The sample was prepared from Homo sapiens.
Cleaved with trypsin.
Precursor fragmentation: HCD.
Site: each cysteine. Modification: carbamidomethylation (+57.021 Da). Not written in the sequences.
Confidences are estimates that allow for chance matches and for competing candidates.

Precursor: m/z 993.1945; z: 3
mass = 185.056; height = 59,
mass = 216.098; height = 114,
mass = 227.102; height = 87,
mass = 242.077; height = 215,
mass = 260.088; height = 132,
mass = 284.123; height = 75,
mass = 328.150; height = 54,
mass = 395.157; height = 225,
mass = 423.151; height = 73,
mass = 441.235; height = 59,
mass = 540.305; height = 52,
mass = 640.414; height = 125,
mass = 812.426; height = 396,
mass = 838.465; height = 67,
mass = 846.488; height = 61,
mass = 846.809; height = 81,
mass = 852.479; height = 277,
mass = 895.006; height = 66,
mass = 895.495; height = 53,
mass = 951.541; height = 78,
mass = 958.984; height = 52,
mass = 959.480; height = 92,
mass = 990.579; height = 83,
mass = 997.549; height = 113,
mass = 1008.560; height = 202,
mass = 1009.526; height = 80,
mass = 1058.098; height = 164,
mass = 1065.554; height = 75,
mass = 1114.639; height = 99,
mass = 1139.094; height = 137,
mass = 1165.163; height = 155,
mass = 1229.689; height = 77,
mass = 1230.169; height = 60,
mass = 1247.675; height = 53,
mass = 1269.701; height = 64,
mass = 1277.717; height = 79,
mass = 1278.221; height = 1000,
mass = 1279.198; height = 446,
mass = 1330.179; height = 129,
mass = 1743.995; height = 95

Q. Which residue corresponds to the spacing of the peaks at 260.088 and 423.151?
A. Gap of 163.063 observed, consistent with residue mass 163.063 for tyrosine (Y).

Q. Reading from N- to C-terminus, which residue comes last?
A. Arginine (R).

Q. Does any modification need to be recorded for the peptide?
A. Yes. Modification list: deamidation on Q16.

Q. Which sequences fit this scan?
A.
  DSGYPETLVNLIVLSQ[Deamidated]HLGKPPEVTNR - confident

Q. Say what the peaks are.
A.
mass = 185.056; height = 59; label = b2-H2O,
mass = 216.098; height = 114; label = internal TN,
mass = 227.102; height = 87; label = internal PE,
mass = 242.077; height = 215; label = b3-H2O,
mass = 260.088; height = 132; label = b3,
mass = 284.123; height = 75; label = n/a,
mass = 328.150; height = 54; label = internal PET,
mass = 395.157; height = 225; label = a4,
mass = 423.151; height = 73; label = b4,
mass = 441.235; height = 59; label = internal PETL,
mass = 540.305; height = 52; label = internal PETLV,
mass = 640.414; height = 125; label = n/a,
mass = 812.426; height = 396; label = y7,
mass = 838.465; height = 67; label = y15^2,
mass = 846.488; height = 61; label = n/a,
mass = 846.809; height = 81; label = n/a,
mass = 852.479; height = 277; label = n/a,
mass = 895.006; height = 66; label = y16^2,
mass = 895.495; height = 53; label = n/a,
mass = 951.541; height = 78; label = y17^2,
mass = 958.984; height = 52; label = n/a,
mass = 959.480; height = 92; label = n/a,
mass = 990.579; height = 83; label = n/a,
mass = 997.549; height = 113; label = y9,
mass = 1008.560; height = 202; label = y18^2,
mass = 1009.526; height = 80; label = n/a,
mass = 1058.098; height = 164; label = y19^2,
mass = 1065.554; height = 75; label = n/a,
mass = 1114.639; height = 99; label = y20^2,
mass = 1139.094; height = 137; label = n/a,
mass = 1165.163; height = 155; label = y21^2,
mass = 1229.689; height = 77; label = y22^2,
mass = 1230.169; height = 60; label = n/a,
mass = 1247.675; height = 53; label = y11,
mass = 1269.701; height = 64; label = y23-NH3^2,
mass = 1277.717; height = 79; label = n/a,
mass = 1278.221; height = 1000; label = y23^2,
mass = 1279.198; height = 446; label = n/a,
mass = 1330.179; height = 129; label = n/a,
mass = 1743.995; height = 95; label = n/a

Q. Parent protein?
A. Coatomer subunit epsilon (COPE, O14579), residues 246 to 272.

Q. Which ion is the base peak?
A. m/z 1278.221: y23^2, the last 23 residues (PETLVNLIVLSQHLGKPPEVTNR), charge 2+.

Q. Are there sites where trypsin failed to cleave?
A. Count: 0.